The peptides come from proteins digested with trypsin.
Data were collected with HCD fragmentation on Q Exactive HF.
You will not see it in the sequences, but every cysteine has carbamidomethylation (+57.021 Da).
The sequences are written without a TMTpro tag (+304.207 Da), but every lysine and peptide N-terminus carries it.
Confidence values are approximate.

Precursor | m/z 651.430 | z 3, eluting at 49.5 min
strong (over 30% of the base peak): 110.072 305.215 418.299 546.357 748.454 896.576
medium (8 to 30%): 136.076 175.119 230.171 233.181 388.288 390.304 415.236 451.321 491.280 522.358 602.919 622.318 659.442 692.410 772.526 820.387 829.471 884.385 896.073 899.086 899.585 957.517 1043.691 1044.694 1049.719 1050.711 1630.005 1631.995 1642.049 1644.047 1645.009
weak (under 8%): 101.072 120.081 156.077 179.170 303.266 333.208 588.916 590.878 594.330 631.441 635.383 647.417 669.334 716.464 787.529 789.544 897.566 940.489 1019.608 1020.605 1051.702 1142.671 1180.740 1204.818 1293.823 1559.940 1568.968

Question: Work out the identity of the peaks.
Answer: 451.321 y(1) +K, 522.358 y(2) +A, 748.454 y(4) +PE, 590.878 y(5)^2 +K, 647.417 y(6)^2 +L, 418.299 b(1) +L, 546.357 b(2) +Q, 659.442 b(3) +I, 772.526 b(4) +L, 1204.818 b(5) +K, 602.919 b(5)^2, 390.304 a(1), 631.441 a(3), 101.072 immonium Q, 305.215 tag ion

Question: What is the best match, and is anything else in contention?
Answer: LQILKPEAK
Probability: 99%
Close rivals: none close

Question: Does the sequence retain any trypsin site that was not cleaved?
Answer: No, none.

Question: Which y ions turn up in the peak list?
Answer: y1, y2, y4, y5 and y6.